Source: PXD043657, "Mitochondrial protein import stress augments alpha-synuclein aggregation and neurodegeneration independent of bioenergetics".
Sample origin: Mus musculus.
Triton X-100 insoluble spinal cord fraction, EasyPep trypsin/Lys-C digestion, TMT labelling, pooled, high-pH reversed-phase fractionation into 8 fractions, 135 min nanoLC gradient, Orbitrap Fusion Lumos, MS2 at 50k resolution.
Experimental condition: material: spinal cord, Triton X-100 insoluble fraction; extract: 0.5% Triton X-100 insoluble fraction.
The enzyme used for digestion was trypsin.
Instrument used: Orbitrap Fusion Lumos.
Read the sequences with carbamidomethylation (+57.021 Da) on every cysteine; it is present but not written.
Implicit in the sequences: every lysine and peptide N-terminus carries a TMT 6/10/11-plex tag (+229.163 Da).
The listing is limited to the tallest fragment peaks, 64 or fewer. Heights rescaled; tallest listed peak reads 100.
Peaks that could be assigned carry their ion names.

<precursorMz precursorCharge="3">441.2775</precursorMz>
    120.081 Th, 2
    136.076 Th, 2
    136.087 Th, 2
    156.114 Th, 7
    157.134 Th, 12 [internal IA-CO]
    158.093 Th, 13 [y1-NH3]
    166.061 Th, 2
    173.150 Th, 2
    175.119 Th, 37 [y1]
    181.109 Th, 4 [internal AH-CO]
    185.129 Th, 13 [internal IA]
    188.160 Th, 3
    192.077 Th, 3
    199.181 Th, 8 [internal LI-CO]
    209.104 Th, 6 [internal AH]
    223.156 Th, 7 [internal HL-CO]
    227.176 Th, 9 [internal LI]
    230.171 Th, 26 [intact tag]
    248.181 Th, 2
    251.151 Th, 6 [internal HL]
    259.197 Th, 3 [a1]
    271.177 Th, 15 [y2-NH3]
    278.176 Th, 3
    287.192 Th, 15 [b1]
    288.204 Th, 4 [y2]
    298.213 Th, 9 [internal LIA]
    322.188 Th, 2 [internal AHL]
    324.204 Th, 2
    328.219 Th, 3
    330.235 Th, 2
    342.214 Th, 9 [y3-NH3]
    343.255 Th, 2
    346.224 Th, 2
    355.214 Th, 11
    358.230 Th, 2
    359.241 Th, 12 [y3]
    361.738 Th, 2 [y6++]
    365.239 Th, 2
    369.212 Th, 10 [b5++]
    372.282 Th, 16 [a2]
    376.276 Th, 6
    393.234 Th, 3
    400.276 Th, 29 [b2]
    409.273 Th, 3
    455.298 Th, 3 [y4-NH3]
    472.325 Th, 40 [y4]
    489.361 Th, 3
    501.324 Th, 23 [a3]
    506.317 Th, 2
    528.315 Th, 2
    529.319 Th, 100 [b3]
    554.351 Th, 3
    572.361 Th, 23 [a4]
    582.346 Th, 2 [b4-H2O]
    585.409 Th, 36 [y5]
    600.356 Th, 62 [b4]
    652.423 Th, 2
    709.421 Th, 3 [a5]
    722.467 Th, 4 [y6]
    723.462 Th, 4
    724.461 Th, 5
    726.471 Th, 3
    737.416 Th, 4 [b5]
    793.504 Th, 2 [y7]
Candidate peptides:
* GLEAHLIALR: 99%
Mods: only the fixed ones
Elemental formula: C57[13C]4H105N16[15N]O15
Mass error: +2.0 ppm
Explained intensity: 87%
Protein match: N-alpha-acetyltransferase 25, NatB auxiliary subunit (Naa25, Q8BWZ3)
Observed mass: 1320.811 Da
Stretches of unproven order: none